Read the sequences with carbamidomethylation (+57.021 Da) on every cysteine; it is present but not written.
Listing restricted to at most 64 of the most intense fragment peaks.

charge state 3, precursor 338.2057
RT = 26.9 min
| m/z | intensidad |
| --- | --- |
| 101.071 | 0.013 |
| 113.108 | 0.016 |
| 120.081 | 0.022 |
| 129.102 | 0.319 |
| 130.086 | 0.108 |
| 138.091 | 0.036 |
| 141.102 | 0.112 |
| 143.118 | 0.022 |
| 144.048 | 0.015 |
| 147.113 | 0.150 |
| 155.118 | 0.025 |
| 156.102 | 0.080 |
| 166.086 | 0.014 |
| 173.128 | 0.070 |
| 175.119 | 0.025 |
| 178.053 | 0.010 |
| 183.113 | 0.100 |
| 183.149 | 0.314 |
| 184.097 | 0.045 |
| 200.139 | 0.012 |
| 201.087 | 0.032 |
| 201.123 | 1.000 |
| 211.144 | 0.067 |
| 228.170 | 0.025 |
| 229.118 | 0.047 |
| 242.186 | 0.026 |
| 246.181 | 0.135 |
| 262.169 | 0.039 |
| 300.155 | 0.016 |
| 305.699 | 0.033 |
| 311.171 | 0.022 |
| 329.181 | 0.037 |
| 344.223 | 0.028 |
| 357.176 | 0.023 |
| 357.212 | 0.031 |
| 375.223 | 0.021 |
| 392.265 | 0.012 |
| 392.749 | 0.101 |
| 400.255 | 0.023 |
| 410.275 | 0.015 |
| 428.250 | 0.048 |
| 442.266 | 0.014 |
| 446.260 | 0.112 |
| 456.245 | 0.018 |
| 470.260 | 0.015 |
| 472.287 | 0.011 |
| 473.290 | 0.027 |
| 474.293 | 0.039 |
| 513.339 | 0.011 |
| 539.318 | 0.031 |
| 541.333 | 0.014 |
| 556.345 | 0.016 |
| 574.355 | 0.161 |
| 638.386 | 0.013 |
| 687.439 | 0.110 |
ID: DLPLKAEVK, confident
Molecular formula: C46H81N11O14
Theoretical neutral mass: 1011.5964 Da
Observed mass: 1011.595 Da
Stretches of unproven order: D1-L2
Peak identities: 129.102 = y1-H2O, 130.086 = y1-NH3, 147.113 = y1, 183.149 = internal LP-CO, 200.139 = internal KA, 201.087 = internal AE, 201.123 = a2, 211.144 = internal LP, 228.170 = y2-H2O, 229.118 = b2, 242.186 = internal LK, 246.181 = y2, 262.169 = y7+++, 300.155 = internal AEV, 311.171 = internal KAE-H2O, 329.181 = internal KAE, 344.223 = y6++, 357.212 = y3-H2O, 375.223 = y3, 392.749 = y7++, 410.275 = internal PLKA, 428.250 = y4-H2O, 442.266 = internal LKAE, 446.260 = y4, 539.318 = internal PLKAE, 556.345 = y5-H2O, 574.355 = y5, 638.386 = b6, 687.439 = y6

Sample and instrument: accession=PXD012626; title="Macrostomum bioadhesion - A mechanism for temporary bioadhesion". The sample derives from Macrostomum lignano. Sample details: strain: DV1; material: adhesive footprints. The proteins had been digested by trypsin. Mass spectrometer: Q Exactive. Fragmentation method: HCD.